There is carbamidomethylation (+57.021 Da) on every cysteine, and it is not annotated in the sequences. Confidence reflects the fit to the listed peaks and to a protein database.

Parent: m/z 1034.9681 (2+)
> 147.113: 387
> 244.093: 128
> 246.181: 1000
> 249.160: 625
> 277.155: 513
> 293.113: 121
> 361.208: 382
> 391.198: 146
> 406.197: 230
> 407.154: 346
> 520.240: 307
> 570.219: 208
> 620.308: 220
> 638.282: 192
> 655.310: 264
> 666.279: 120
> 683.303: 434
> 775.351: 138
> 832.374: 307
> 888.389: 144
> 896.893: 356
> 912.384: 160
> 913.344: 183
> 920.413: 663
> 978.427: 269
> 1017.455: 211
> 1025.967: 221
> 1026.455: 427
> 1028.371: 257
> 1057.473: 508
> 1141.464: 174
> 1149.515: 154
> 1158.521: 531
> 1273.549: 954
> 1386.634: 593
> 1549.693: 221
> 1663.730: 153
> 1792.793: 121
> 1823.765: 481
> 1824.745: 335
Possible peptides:
#1 IYENYIDTHGNECVDVK (very high)
Modifications: only the fixed ones
Chemical formula: C89H133N23O32S
Monoisotopic mass: 2067.9208 Da
Mass error: +0.4 ppm
Bond coverage: 13 of 16
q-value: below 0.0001
From protein: NosD copper-binding protein (Esi_0395_0016, D7G073)
Explained peaks:
147.113	y1
244.093	internal-EN
246.181	y2
249.160	a2
277.155	b2
293.113	internal-YE
361.208	y3
391.198	internal-NYI
406.197	b3
407.154	internal-YEN
520.240	b4
570.219	internal-YENY
620.308	y5
655.310	a5
666.279	b5-NH3
683.303	b5
775.351	y13²⁺
832.374	y14²⁺
896.893	y15²⁺
912.384	b15²⁺
920.413	y8
978.427	y16²⁺
1025.967	p-H2O²⁺
1026.455	p-NH3²⁺
1057.473	y9
1149.515	b9
1158.521	y10
1273.549	y11
1386.634	y12
1549.693	y13
1663.730	y14
1792.793	y15
1823.765	b15

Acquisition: In terms of species, the sample is from Ectocarpus siliculosus. The sample: strain: Ec32; material: histones from isolated nuclei; extract: acid-extracted histones, SDS-PAGE gel band, protease digest. The digesting enzyme was trypsin. Instrument: Q Exactive HF-X; fragmentation: HCD.